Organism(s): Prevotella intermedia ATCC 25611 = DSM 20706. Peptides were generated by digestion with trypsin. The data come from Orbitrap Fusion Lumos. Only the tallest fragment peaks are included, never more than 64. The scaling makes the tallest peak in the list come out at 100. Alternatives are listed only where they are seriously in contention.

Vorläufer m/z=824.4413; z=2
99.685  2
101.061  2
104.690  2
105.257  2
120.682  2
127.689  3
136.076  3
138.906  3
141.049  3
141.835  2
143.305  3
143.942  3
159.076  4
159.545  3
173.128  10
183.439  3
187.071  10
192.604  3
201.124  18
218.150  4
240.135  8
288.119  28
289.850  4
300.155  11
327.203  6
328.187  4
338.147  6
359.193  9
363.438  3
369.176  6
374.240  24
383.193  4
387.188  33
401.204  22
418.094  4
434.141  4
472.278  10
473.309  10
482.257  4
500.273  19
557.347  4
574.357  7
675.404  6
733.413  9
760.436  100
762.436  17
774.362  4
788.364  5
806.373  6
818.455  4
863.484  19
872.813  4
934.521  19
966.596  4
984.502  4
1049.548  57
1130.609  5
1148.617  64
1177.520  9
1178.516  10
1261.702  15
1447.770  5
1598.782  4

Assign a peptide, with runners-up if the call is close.
#1 VTGEIVDATSTTVK[Formyl]AK (90%)

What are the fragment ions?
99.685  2 n/a
101.061  2 n/a
104.690  2 n/a
105.257  2 n/a
120.682  2 n/a
127.689  3 n/a
136.076  3 n/a
138.906  3 n/a
141.049  3 n/a
141.835  2 n/a
143.305  3 n/a
143.942  3 n/a
159.076  4 int TG
159.545  3 n/a
173.128  10 a(2)
183.439  3 n/a
187.071  10 int GE
192.604  3 n/a
201.124  18 b(2)
218.150  4 y(2)
240.135  8 b(3)-H2O
288.119  28 int TGE
289.850  4 n/a
300.155  11 int GEI
327.203  6 int VK[Formyl]A
328.187  4 int IVD
338.147  6 n/a
359.193  9 a(4)
363.438  3 n/a
369.176  6 b(4)-H2O
374.240  24 y(3)
383.193  4 n/a
387.188  33 b(4)
401.204  22 int TGEI
418.094  4 n/a
434.141  4 n/a
472.278  10 a(5)
473.309  10 y(4)
482.257  4 b(5)-H2O
500.273  19 b(5)
557.347  4 n/a
574.357  7 y(5)
675.404  6 y(6)
733.413  9 n/a
760.436  100 n/a
762.436  17 y(7)
774.362  4 n/a
788.364  5 n/a
806.373  6 n/a
818.455  4 n/a
863.484  19 y(8)
872.813  4 n/a
934.521  19 y(9)
966.596  4 n/a
984.502  4 n/a
1049.548  57 y(10)
1130.609  5 y(11)-H2O
1148.617  64 y(11)
1177.520  9 n/a
1178.516  10 n/a
1261.702  15 y(12)
1447.770  5 y(14)
1598.782  4 n/a